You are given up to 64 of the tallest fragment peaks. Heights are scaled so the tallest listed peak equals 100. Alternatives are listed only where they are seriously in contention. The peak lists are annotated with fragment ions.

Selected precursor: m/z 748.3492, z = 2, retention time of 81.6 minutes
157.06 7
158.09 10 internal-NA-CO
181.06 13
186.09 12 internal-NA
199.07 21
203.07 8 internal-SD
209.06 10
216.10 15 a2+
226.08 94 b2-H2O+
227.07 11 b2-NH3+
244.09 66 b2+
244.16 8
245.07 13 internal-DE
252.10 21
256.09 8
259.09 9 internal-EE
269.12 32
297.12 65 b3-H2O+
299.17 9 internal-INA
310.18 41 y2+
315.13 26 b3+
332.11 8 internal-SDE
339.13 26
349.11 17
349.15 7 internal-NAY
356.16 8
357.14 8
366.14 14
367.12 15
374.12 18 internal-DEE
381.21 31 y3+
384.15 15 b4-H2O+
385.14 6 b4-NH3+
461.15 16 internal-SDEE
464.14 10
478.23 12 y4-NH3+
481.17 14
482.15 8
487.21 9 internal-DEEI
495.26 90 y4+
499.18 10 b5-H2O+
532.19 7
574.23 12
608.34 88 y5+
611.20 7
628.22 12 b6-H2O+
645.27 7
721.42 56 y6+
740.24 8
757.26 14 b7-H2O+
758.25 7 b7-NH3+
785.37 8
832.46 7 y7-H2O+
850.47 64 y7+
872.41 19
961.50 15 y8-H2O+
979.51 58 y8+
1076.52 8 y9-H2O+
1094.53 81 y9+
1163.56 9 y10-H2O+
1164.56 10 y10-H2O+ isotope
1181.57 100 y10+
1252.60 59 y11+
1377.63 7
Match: ENASDEEIINAYK (prob. 99%)
PTMs: none; Calculated monoisotopic mass: 1494.6838 Da; Intensity explained: 79%; Bond coverage: 10 of 12; Protein: Acireductone dioxygenase (mtnD, O67785); Measured neutral mass: 1494.684 Da

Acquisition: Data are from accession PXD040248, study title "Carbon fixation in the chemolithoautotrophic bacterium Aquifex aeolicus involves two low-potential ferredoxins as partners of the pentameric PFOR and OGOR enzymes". This one is from Aquifex aeolicus. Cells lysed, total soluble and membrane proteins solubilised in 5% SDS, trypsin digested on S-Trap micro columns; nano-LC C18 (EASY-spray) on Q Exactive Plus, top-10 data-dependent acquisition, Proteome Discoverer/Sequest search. enzyme=trypsin. The experiment used HCD for fragmentation.